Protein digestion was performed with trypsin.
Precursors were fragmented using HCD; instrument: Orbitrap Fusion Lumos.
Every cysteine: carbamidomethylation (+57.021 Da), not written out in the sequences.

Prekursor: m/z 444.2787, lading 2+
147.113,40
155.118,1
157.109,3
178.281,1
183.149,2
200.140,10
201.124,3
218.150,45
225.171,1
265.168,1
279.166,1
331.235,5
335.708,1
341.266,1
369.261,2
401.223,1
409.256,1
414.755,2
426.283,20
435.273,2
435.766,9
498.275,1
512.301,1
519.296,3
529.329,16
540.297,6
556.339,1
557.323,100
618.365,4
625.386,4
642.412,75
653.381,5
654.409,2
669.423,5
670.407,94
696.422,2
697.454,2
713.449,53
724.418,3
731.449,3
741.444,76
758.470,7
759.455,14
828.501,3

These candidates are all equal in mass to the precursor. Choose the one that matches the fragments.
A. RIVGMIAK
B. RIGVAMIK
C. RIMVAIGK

Option A: RIVGMIAK. b and y ions matched to peaks: 13 for A, 5 for B and 4 for C.

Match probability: 0.99
Peak labels: {"y1": 147.113, "y2-H2O": 200.140, "y2-NH3": 201.124, "y2": 218.150, "b5++": 279.166, "y3": 331.235, "b6++": 335.708, "a3": 341.266, "b3": 369.261, "internal IVGM": 401.223, "b4-NH3": 409.256, "b4": 426.283, "p-H2O++": 435.273, "p-NH3++": 435.766, "y5": 519.296, "a5": 529.329, "b5-NH3": 540.297, "b5": 557.323, "y6": 618.365, "a6": 642.412, "b6-NH3": 653.381, "b6": 670.407, "a7": 713.449, "b7-NH3": 724.418, "y7": 731.449, "b7": 741.444}